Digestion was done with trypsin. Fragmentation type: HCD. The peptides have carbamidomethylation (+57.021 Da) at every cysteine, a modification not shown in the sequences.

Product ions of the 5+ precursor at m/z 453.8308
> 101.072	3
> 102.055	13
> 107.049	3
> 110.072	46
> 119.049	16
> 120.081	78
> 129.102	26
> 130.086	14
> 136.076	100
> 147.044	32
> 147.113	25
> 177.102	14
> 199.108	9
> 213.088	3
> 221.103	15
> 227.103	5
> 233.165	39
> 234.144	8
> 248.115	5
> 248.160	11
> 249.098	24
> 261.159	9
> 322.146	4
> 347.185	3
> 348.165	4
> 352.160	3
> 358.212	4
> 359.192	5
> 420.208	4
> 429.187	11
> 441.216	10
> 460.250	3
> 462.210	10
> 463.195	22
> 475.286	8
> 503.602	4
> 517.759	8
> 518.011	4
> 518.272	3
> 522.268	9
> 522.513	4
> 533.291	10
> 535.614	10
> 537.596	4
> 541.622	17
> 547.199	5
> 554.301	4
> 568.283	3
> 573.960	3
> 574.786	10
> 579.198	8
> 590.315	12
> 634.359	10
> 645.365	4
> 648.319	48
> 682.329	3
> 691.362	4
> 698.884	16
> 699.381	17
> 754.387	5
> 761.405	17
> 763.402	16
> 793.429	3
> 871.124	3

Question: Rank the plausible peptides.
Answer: {"YQHVDPEEAVRIHTDVQTK": "confident"}

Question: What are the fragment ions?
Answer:
y1 147.113
y2 248.160
y4 475.286
y5 590.315
y6 691.362
y11++ 634.359
y12++ 698.884
y13++ 763.402
y14+++ 541.622
b3 429.187
b5++ 322.146
y1-H2O 129.102
y1-NH3 130.086
y3-H2O 358.212
y3-NH3 359.192
internal HVD 352.160
Q immonium 101.072
E immonium 102.055
H immonium 110.072
Y immonium 136.076
y12++ isotope 699.381

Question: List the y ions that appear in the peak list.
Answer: y1, y2, y4, y5, y6, y11, y12, y13 and y14.